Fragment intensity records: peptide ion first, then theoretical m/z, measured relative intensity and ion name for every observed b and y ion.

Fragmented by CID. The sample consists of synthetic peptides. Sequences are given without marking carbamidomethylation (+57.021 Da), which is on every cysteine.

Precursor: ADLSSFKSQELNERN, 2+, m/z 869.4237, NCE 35
m_z 289.162; intensity 0.03; ann y2+
m_z 300.155; intensity 0.02; ann b3+
m_z 418.204; intensity 0.03; ann y3+
m_z 474.219; intensity 0.01; ann b5+
m_z 495.236; intensity 0.01; ann y8++
m_z 532.247; intensity 0.09; ann y4+
m_z 547.262; intensity 0.01; ann b10++
m_z 559.283; intensity 0.05; ann y9++
m_z 621.288; intensity 0.04; ann b6+
m_z 645.331; intensity 0.16; ann y5+
m_z 660.825; intensity 0.02; ann b12++
m_z 676.334; intensity 0.11; ann y11++
m_z 725.346; intensity 0.02; ann b13++
m_z 749.383; intensity 0.05; ann b7+
m_z 774.374; intensity 0.13; ann y6+
m_z 776.392; intensity 1.00; ann y13++
m_z 803.397; intensity 0.38; ann b14++
m_z 836.415; intensity 0.22; ann b8+
m_z 902.433; intensity 0.12; ann y7+
m_z 964.473; intensity 0.04; ann b9+
m_z 989.465; intensity 0.64; ann y8+
m_z 1093.516; intensity 0.05; ann b10+
m_z 1117.560; intensity 0.25; ann y9+
m_z 1206.600; intensity 0.04; ann b11+
m_z 1264.628; intensity 0.08; ann y10+
m_z 1320.643; intensity 0.02; ann b12+
m_z 1351.660; intensity 0.07; ann y11+
m_z 1438.692; intensity 0.01; ann y12+
m_z 1449.686; intensity 0.01; ann b13+

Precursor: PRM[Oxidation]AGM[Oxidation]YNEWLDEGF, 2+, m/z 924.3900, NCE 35
m_z 352.150; intensity 0.03; ann y3+
m_z 401.197; intensity 0.02; ann b3+
m_z 420.181; intensity 0.01; ann b7++
m_z 467.177; intensity 0.08; ann y4+
m_z 472.234; intensity 0.04; ann b4+
m_z 477.202; intensity 0.01; ann b8++
m_z 529.255; intensity 0.04; ann b5+
m_z 541.723; intensity 0.06; ann b9++
m_z 580.261; intensity 0.13; ann y5+
m_z 634.763; intensity 0.17; ann b10++
m_z 676.291; intensity 0.13; ann b6+
m_z 691.305; intensity 0.23; ann b11++
m_z 748.818; intensity 1.00; ann b12++
m_z 766.341; intensity 0.21; ann y6+
m_z 813.340; intensity 0.66; ann b13++
m_z 839.354; intensity 0.13; ann b7+
m_z 841.851; intensity 0.30; ann b14++
m_z 875.864; intensity 0.03; ann y14++
m_z 895.383; intensity 0.06; ann y7+
m_z 953.397; intensity 0.15; ann b8+
m_z 1009.426; intensity 0.05; ann y8+
m_z 1082.439; intensity 0.37; ann b9+
m_z 1172.490; intensity 0.04; ann y9+
m_z 1268.519; intensity 0.37; ann b10+
m_z 1319.525; intensity 0.01; ann y10+
m_z 1376.546; intensity 0.02; ann y11+
m_z 1381.603; intensity 0.32; ann b11+
m_z 1447.583; intensity 0.01; ann y12+
m_z 1496.630; intensity 0.09; ann b12+
m_z 1594.619; intensity 0.02; ann y13+
m_z 1625.672; intensity 0.01; ann b13+
m_z 1682.694; intensity 0.01; ann b14+
m_z 1750.720; intensity 0.01; ann y14+

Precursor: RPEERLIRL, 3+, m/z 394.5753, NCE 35
m_z 132.102; intensity 0.05; ann y1+
m_z 192.106; intensity 0.01; ann b3++
m_z 201.147; intensity 0.01; ann y3++
m_z 254.161; intensity 0.23; ann b2+
m_z 256.627; intensity 0.01; ann b4++
m_z 257.689; intensity 0.01; ann y4++
m_z 288.203; intensity 0.08; ann y2+
m_z 334.677; intensity 0.40; ann b5++
m_z 335.740; intensity 0.44; ann y5++
m_z 383.204; intensity 0.71; ann b3+
m_z 391.219; intensity 0.01; ann b6++
m_z 400.261; intensity 1.00; ann y6++
m_z 401.287; intensity 0.12; ann y3+
m_z 447.761; intensity 0.07; ann b7++
m_z 464.782; intensity 0.07; ann y7++
m_z 512.246; intensity 0.13; ann b4+
m_z 513.309; intensity 0.37; ann y8++
m_z 514.371; intensity 0.18; ann y4+
m_z 668.347; intensity 0.01; ann b5+
m_z 670.472; intensity 0.01; ann y5+
m_z 781.432; intensity 0.01; ann b6+
m_z 799.515; intensity 0.01; ann y6+
m_z 894.516; intensity 0.01; ann b7+
m_z 1025.610; intensity 0.01; ann y8+

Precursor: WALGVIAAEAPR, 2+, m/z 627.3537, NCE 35
m_z 258.124; intensity 0.15; ann b2+
m_z 272.172; intensity 0.16; ann y2+
m_z 343.209; intensity 0.24; ann y3+
m_z 364.208; intensity 0.01; ann y7++
m_z 371.208; intensity 0.10; ann b3+
m_z 413.743; intensity 0.01; ann y8++
m_z 428.229; intensity 0.06; ann b4+
m_z 442.253; intensity 0.01; ann y9++
m_z 472.251; intensity 0.22; ann y4+
m_z 498.795; intensity 0.13; ann y10++
m_z 527.298; intensity 0.60; ann b5+
m_z 534.314; intensity 0.03; ann y11++
m_z 543.289; intensity 0.38; ann y5+
m_z 614.326; intensity 0.47; ann y6+
m_z 640.382; intensity 0.21; ann b6+
m_z 711.419; intensity 0.25; ann b7+
m_z 727.410; intensity 1.00; ann y7+
m_z 782.456; intensity 0.17; ann b8+
m_z 826.478; intensity 0.15; ann y8+
m_z 883.500; intensity 0.44; ann y9+
m_z 911.499; intensity 0.21; ann b9+
m_z 982.536; intensity 0.22; ann b10+
m_z 996.584; intensity 0.27; ann y10+
m_z 1067.621; intensity 0.03; ann y11+
m_z 1079.588; intensity 0.02; ann b11+

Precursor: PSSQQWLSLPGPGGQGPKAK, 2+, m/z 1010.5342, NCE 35
m_z 400.183; intensity 0.03; ann b4+
m_z 443.298; intensity 0.01; ann y4+
m_z 497.277; intensity 0.01; ann y11++
m_z 500.319; intensity 0.03; ann y5+
m_z 528.241; intensity 0.05; ann b5+
m_z 553.819; intensity 0.01; ann y12++
m_z 597.336; intensity 0.01; ann y13++
m_z 628.378; intensity 0.01; ann y6+
m_z 685.399; intensity 0.02; ann y7+
m_z 714.321; intensity 0.05; ann b6+
m_z 742.421; intensity 0.01; ann y8+
m_z 746.917; intensity 0.02; ann y15++
m_z 827.405; intensity 0.10; ann b7+
m_z 839.473; intensity 0.07; ann y9+
m_z 874.976; intensity 0.01; ann y17++
m_z 896.495; intensity 0.22; ann y10+
m_z 901.963; intensity 0.01; ann b18++
m_z 914.437; intensity 0.06; ann b8+
m_z 918.492; intensity 0.02; ann y18++
m_z 937.481; intensity 0.05; ann b19++
m_z 962.008; intensity 0.01; ann y19++
m_z 993.548; intensity 1.00; ann y11+
m_z 1027.521; intensity 0.07; ann b9+
m_z 1106.632; intensity 0.14; ann y12+
m_z 1124.573; intensity 0.01; ann b10+
m_z 1181.595; intensity 0.01; ann b11+
m_z 1193.664; intensity 0.27; ann y13+
m_z 1278.648; intensity 0.01; ann b12+
m_z 1306.748; intensity 0.12; ann y14+
m_z 1335.669; intensity 0.01; ann b13+
m_z 1392.691; intensity 0.01; ann b14+
m_z 1492.827; intensity 0.08; ann y15+
m_z 1520.749; intensity 0.02; ann b15+
m_z 1577.771; intensity 0.01; ann b16+
m_z 1620.886; intensity 0.02; ann y16+
m_z 1748.944; intensity 0.01; ann y17+
m_z 1802.918; intensity 0.01; ann b18+

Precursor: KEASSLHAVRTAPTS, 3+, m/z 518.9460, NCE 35
m_z 207.098; intensity 0.01; ann y2+
m_z 258.145; intensity 0.01; ann b2+
m_z 304.150; intensity 0.09; ann y3+
m_z 316.672; intensity 0.01; ann y6++
m_z 329.182; intensity 0.02; ann b3+
m_z 366.206; intensity 0.01; ann y7++
m_z 375.187; intensity 0.01; ann y4+
m_z 377.198; intensity 0.15; ann b7++
m_z 412.717; intensity 0.11; ann b8++
m_z 462.251; intensity 0.11; ann b9++
m_z 470.254; intensity 0.18; ann y9++
m_z 476.235; intensity 0.05; ann y5+
m_z 503.246; intensity 0.27; ann b5+
m_z 540.301; intensity 0.02; ann b10++
m_z 570.312; intensity 0.01; ann y11++
m_z 590.825; intensity 0.04; ann b11++
m_z 613.828; intensity 0.07; ann y12++
m_z 616.330; intensity 0.11; ann b6+
m_z 626.344; intensity 0.27; ann b12++
m_z 632.336; intensity 0.06; ann y6+
m_z 649.347; intensity 0.18; ann y13++
m_z 713.868; intensity 0.30; ann y14++
m_z 725.394; intensity 1.00; ann b14++
m_z 731.405; intensity 0.09; ann y7+
m_z 753.389; intensity 0.01; ann b7+
m_z 802.442; intensity 0.13; ann y8+
m_z 824.426; intensity 0.01; ann b8+
m_z 923.495; intensity 0.01; ann b9+
m_z 939.501; intensity 0.01; ann y9+
m_z 1052.585; intensity 0.01; ann y10+
m_z 1251.680; intensity 0.01; ann b12+

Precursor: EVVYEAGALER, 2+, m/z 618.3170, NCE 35
m_z 175.119; intensity 0.02; ann y1+
m_z 229.118; intensity 0.18; ann b2+
m_z 273.156; intensity 0.01; ann y5++
m_z 304.162; intensity 0.18; ann y2+
m_z 328.187; intensity 0.15; ann b3+
m_z 373.196; intensity 0.01; ann y7++
m_z 417.246; intensity 0.37; ann y3+
m_z 454.727; intensity 0.27; ann y8++
m_z 488.283; intensity 0.24; ann y4+
m_z 491.250; intensity 0.08; ann b4+
m_z 504.261; intensity 0.34; ann y9++
m_z 545.304; intensity 1.00; ann y5+
m_z 553.796; intensity 0.01; ann y10++
m_z 616.341; intensity 0.01; ann y6+
m_z 620.293; intensity 0.01; ann b5+
m_z 691.330; intensity 0.21; ann b6+
m_z 745.384; intensity 0.80; ann y7+
m_z 748.351; intensity 0.07; ann b7+
m_z 819.388; intensity 0.09; ann b8+
m_z 908.447; intensity 0.79; ann y8+
m_z 932.472; intensity 0.08; ann b9+
m_z 1007.516; intensity 0.42; ann y9+
m_z 1061.515; intensity 0.04; ann b10+
m_z 1106.584; intensity 0.01; ann y10+

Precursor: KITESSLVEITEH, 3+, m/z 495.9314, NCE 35
m_z 143.063; intensity 0.01; ann y2++
m_z 156.077; intensity 0.09; ann y1+
m_z 172.121; intensity 0.01; ann b3++
m_z 193.587; intensity 0.01; ann y3++
m_z 242.186; intensity 0.02; ann b2+
m_z 250.129; intensity 0.05; ann y4++
m_z 280.158; intensity 0.01; ann b5++
m_z 285.119; intensity 0.10; ann y2+
m_z 314.650; intensity 0.15; ann y5++
m_z 343.234; intensity 0.03; ann b3+
m_z 364.185; intensity 0.42; ann y6++
m_z 380.216; intensity 0.19; ann b7++
m_z 386.167; intensity 0.38; ann y3+
m_z 420.727; intensity 0.12; ann y7++
m_z 429.750; intensity 0.60; ann b8++
m_z 464.243; intensity 0.06; ann y8++
m_z 472.277; intensity 0.08; ann b4+
m_z 499.251; intensity 0.02; ann y4+
m_z 507.759; intensity 0.01; ann y9++
m_z 550.814; intensity 0.28; ann b10++
m_z 559.309; intensity 0.03; ann b5+
m_z 572.280; intensity 0.01; ann y10++
m_z 601.337; intensity 0.23; ann b11++
m_z 622.804; intensity 0.03; ann y11++
m_z 628.294; intensity 1.00; ann y5+
m_z 646.341; intensity 0.12; ann b6+
m_z 665.859; intensity 0.04; ann b12++
m_z 679.346; intensity 0.05; ann y12++
m_z 727.362; intensity 0.26; ann y6+
m_z 759.425; intensity 0.61; ann b7+
m_z 840.446; intensity 0.02; ann y7+
m_z 858.493; intensity 0.21; ann b8+
m_z 927.478; intensity 0.01; ann y8+
m_z 987.536; intensity 0.09; ann b9+
m_z 1100.620; intensity 0.01; ann b10+

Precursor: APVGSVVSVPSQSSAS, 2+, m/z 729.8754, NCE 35
m_z 264.119; intensity 0.01; ann y3+
m_z 268.166; intensity 0.01; ann b3+
m_z 325.187; intensity 0.01; ann b4+
m_z 351.151; intensity 0.01; ann y4+
m_z 412.219; intensity 0.01; ann b5+
m_z 479.210; intensity 0.01; ann y5+
m_z 511.287; intensity 0.02; ann b6+
m_z 566.242; intensity 0.01; ann y6+
m_z 610.356; intensity 0.09; ann b7+
m_z 663.294; intensity 1.00; ann y7+
m_z 697.388; intensity 0.03; ann b8+
m_z 762.363; intensity 0.03; ann y8+
m_z 796.456; intensity 0.84; ann b9+
m_z 849.395; intensity 0.07; ann y9+
m_z 893.509; intensity 0.01; ann b10+
m_z 948.463; intensity 0.03; ann y10+
m_z 980.541; intensity 0.01; ann b11+
m_z 1047.532; intensity 0.01; ann y11+
m_z 1108.600; intensity 0.02; ann b12+
m_z 1134.564; intensity 0.01; ann y12+
m_z 1191.585; intensity 0.01; ann y13+
m_z 1195.632; intensity 0.01; ann b13+
m_z 1282.664; intensity 0.01; ann b14+

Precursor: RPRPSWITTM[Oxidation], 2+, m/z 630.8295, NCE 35
m_z 254.161; intensity 0.19; ann b2+
m_z 267.101; intensity 0.05; ann y2+
m_z 368.149; intensity 0.15; ann y3+
m_z 410.262; intensity 0.13; ann b3+
m_z 447.259; intensity 0.18; ann b7++
m_z 481.233; intensity 0.06; ann y4+
m_z 504.253; intensity 0.05; ann y8++
m_z 507.315; intensity 0.03; ann b4+
m_z 548.307; intensity 1.00; ann b9++
m_z 552.779; intensity 0.04; ann y9++
m_z 594.347; intensity 0.08; ann b5+
m_z 667.312; intensity 0.02; ann y5+
m_z 754.344; intensity 0.01; ann y6+
m_z 780.426; intensity 0.03; ann b6+
m_z 851.397; intensity 0.27; ann y7+
m_z 893.510; intensity 0.02; ann b7+
m_z 994.558; intensity 0.02; ann b8+
m_z 1007.498; intensity 0.15; ann y8+
m_z 1095.606; intensity 0.58; ann b9+
m_z 1104.551; intensity 0.03; ann y9+

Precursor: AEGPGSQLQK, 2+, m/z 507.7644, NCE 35
m_z 147.113; intensity 0.02; ann y1+
m_z 201.087; intensity 0.10; ann b2+
m_z 258.108; intensity 0.06; ann b3+
m_z 275.171; intensity 0.03; ann y2+
m_z 302.177; intensity 0.01; ann y5++
m_z 330.687; intensity 0.01; ann y6++
m_z 355.161; intensity 0.01; ann b4+
m_z 379.214; intensity 0.17; ann y7++
m_z 388.255; intensity 0.03; ann y3+
m_z 407.725; intensity 1.00; ann y8++
m_z 412.183; intensity 0.01; ann b5+
m_z 472.246; intensity 0.05; ann y9++
m_z 499.215; intensity 0.36; ann b6+
m_z 516.314; intensity 0.02; ann y4+
m_z 603.346; intensity 0.04; ann y5+
m_z 627.273; intensity 0.01; ann b7+
m_z 660.367; intensity 0.04; ann y6+
m_z 740.357; intensity 0.04; ann b8+
m_z 757.420; intensity 0.12; ann y7+
m_z 814.442; intensity 0.34; ann y8+
m_z 868.416; intensity 0.10; ann b9+
m_z 943.484; intensity 0.01; ann y9+

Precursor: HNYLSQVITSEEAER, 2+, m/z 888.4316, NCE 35
m_z 252.109; intensity 0.06; ann b2+
m_z 304.162; intensity 0.01; ann y2+
m_z 375.199; intensity 0.07; ann y3+
m_z 415.172; intensity 0.17; ann b3+
m_z 467.727; intensity 0.01; ann y8++
m_z 478.253; intensity 0.01; ann b8++
m_z 504.241; intensity 0.17; ann y4+
m_z 517.262; intensity 0.01; ann y9++
m_z 528.257; intensity 0.22; ann b4+
m_z 572.293; intensity 0.01; ann b10++
m_z 581.291; intensity 0.01; ann y10++
m_z 615.289; intensity 0.09; ann b5+
m_z 624.807; intensity 0.01; ann y11++
m_z 633.284; intensity 0.12; ann y5+
m_z 681.349; intensity 0.01; ann y12++
m_z 720.316; intensity 0.32; ann y6+
m_z 743.347; intensity 0.17; ann b6+
m_z 762.881; intensity 0.01; ann y13++
m_z 801.376; intensity 0.02; ann b14++
m_z 819.902; intensity 0.05; ann y14++
m_z 821.364; intensity 0.77; ann y7+
m_z 842.416; intensity 0.45; ann b7+
m_z 934.448; intensity 0.95; ann y8+
m_z 955.500; intensity 0.34; ann b8+
m_z 1033.516; intensity 0.44; ann y9+
m_z 1056.547; intensity 0.13; ann b9+
m_z 1143.579; intensity 0.10; ann b10+
m_z 1161.575; intensity 0.36; ann y10+
m_z 1248.607; intensity 1.00; ann y11+
m_z 1272.622; intensity 0.06; ann b11+
m_z 1361.691; intensity 0.51; ann y12+
m_z 1401.664; intensity 0.10; ann b12+
m_z 1472.702; intensity 0.03; ann b13+
m_z 1524.754; intensity 0.69; ann y13+
m_z 1601.744; intensity 0.08; ann b14+
m_z 1638.797; intensity 0.12; ann y14+

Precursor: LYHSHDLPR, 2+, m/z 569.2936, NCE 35
m_z 175.119; intensity 0.04; ann y1+
m_z 251.126; intensity 0.01; ann b4++
m_z 272.172; intensity 0.11; ann y2+
m_z 277.155; intensity 0.02; ann b2+
m_z 319.174; intensity 0.01; ann y5++
m_z 362.690; intensity 0.03; ann y6++
m_z 377.169; intensity 0.01; ann b6++
m_z 385.256; intensity 0.55; ann y3+
m_z 414.214; intensity 0.28; ann b3+
m_z 431.220; intensity 1.00; ann y7++
m_z 433.711; intensity 0.01; ann b7++
m_z 482.238; intensity 0.01; ann b8++
m_z 500.283; intensity 0.15; ann y4+
m_z 501.246; intensity 0.14; ann b4+
m_z 512.752; intensity 0.24; ann y8++
m_z 637.342; intensity 0.33; ann y5+
m_z 638.305; intensity 0.13; ann b5+
m_z 724.374; intensity 0.65; ann y6+
m_z 753.331; intensity 0.44; ann b6+
m_z 861.433; intensity 0.19; ann y7+
m_z 866.416; intensity 0.13; ann b7+
m_z 963.468; intensity 0.02; ann b8+
m_z 1024.496; intensity 0.01; ann y8+

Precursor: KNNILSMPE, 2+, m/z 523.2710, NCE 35
m_z 148.060; intensity 0.02; ann y1+
m_z 243.145; intensity 0.02; ann b2+
m_z 245.113; intensity 0.80; ann y2+
m_z 292.182; intensity 0.01; ann b5++
m_z 357.188; intensity 0.01; ann b3+
m_z 376.154; intensity 0.27; ann y3+
m_z 401.218; intensity 0.01; ann b7++
m_z 449.744; intensity 0.18; ann b8++
m_z 463.186; intensity 0.16; ann y4+
m_z 470.272; intensity 0.16; ann b4+
m_z 576.270; intensity 0.14; ann y5+
m_z 583.356; intensity 0.29; ann b5+
m_z 670.388; intensity 0.16; ann b6+
m_z 689.354; intensity 0.01; ann y6+
m_z 801.429; intensity 1.00; ann b7+
m_z 803.397; intensity 0.04; ann y7+
m_z 898.482; intensity 0.11; ann b8+
m_z 917.440; intensity 0.01; ann y8+